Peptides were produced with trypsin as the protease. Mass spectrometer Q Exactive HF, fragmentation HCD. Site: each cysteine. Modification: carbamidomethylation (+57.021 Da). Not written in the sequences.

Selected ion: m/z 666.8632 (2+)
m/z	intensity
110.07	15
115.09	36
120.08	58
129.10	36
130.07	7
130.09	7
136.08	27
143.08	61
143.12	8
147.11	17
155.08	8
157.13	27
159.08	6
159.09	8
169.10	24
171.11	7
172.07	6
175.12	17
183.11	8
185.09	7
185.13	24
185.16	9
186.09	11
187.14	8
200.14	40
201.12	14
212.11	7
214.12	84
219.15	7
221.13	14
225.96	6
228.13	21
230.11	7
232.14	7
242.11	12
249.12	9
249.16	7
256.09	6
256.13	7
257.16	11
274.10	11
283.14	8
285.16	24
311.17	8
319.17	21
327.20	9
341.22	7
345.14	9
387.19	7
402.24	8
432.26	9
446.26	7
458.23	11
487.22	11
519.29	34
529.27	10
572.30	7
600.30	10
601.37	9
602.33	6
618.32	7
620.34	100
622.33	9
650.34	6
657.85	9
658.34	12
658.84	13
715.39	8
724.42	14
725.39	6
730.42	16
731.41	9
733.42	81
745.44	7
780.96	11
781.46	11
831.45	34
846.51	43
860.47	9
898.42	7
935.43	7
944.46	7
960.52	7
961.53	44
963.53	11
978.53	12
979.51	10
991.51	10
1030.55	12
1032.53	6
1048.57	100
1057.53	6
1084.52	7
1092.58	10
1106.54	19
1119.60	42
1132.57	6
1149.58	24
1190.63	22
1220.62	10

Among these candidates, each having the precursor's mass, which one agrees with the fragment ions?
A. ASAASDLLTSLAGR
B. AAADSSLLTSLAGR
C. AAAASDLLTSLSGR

It is C, AAAASDLLTSLSGR. b and y ions matched to peaks: 5 for A, 7 for B and 17 for C.

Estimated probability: 99%
Annotated peaks: 620.34 (y6), 1048.57 (y10), 214.12 (b3), 733.42 (y7), 143.08 (b2), 961.53 (y9), 846.51 (y8), 1119.60 (y11), 115.09 (a2), 519.29 (y5), 285.16 (b4), 1190.63 (y12), 319.17 (y3), 175.12 (y1), 201.12 (internal SL), 1030.55 (y10-18), 257.16 (a4), 274.10 (internal ASD), 487.22 (b6), 600.30 (b7), 657.85 (parent-18^2), 345.14 (internal AASD), 432.26 (y4), 622.33 (y13-18^2), 183.11 (internal SL-18), 212.11 (internal AAS-18), 230.11 (internal AAS), 232.14 (y2), 387.19 (internal ASDL), 602.33 (y6-18), 256.09 (internal ASD-18), 159.08 (internal AS)